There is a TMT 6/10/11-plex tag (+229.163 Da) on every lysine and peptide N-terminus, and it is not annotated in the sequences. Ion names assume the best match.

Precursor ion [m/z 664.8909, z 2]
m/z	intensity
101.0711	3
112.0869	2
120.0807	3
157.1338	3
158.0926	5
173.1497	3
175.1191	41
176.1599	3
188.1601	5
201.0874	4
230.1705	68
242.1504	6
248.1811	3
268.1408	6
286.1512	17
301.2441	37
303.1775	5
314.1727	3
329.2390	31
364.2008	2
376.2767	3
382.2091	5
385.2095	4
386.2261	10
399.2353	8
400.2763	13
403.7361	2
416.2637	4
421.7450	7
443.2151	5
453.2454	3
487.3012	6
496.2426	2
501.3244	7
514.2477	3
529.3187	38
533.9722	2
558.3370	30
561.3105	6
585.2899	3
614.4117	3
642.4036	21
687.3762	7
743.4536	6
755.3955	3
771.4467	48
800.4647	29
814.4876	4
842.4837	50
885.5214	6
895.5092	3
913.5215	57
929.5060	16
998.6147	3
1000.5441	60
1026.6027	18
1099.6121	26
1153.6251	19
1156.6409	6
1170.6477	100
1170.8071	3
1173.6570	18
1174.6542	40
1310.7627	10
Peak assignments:
175.12: y1 +R
303.18: y2 +Q
416.26: y3 +L
487.30: y4 +A
558.34: y5 +A
687.38: y6 +E
800.46: y7 +L
929.51: y8 +E
1000.54: y9 +A
329.24: b1 +V
400.28: b2 +A
529.32: b3 +E
642.40: b4 +L
771.45: b5 +E
842.48: b6 +A
913.52: b7 +A
1026.60: b8 +L
158.09: y1-NH3
286.15: y2-NH3
399.24: y3-NH3
895.51: b7-H2O
301.24: a1
501.32: a3
614.41: a4
743.45: a5
814.49: a6
885.52: a7
998.61: a8
201.09: internal-AE
242.15: internal-LQ
314.17: internal-AEL
385.21: internal-LEAA
443.22: internal-AELE
101.07: Imm-Q
112.09: Imm-R-NH3
230.17: cleaved tag
Best candidate: VAELEAALQR - 99%
Precursor error: +0.7 ppm; Bonds covered: 9 of 9; Protein: Keratin, type II cytoskeletal 8 (KRT8, A0A8C0TLW9); Species: Canis lupus; Neutral mass: 1327.767 Da; Stretches of unproven order: none

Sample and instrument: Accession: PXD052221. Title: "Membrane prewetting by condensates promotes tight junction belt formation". Source species: Canis lupus familiaris. Digestion: trypsin. Measurements were performed with Orbitrap Fusion Lumos as the instrument.